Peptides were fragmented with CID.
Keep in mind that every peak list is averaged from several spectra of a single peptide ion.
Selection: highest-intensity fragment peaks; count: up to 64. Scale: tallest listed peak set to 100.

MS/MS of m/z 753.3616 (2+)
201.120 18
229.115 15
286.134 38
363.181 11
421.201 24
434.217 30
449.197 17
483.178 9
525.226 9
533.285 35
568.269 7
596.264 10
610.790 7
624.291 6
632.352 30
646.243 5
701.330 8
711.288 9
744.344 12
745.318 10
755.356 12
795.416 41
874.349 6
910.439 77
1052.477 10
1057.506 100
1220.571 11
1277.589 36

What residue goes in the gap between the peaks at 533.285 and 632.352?
Subtraction gives 99.067, which matches the residue mass of valine (V) (99.068).

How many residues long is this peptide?
It contains 13 residues.

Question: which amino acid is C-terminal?
Lysine, K.

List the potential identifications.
{"DLGYFDYVVATDK": "99%"}

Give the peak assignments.
| m/z | ion |
|---|---|
| 201.12 | a2 |
| 229.12 | b2 |
| 286.13 | b3 |
| 363.18 | y3 |
| 421.20 | a4 |
| 434.22 | y4 |
| 449.20 | b4 |
| 483.18 | internal GYFD |
| 525.23 | internal FDYV |
| 533.29 | y5 |
| 568.27 | a5 |
| 596.26 | b5 |
| 610.79 | y10 2+ |
| 632.35 | y6 |
| 711.29 | b6 |
| 744.34 | prec-H2O 2+ |
| 795.42 | y7 |
| 874.35 | b7 |
| 910.44 | y8 |
| 1057.51 | y9 |
| 1220.57 | y10 |
| 1277.59 | y11 |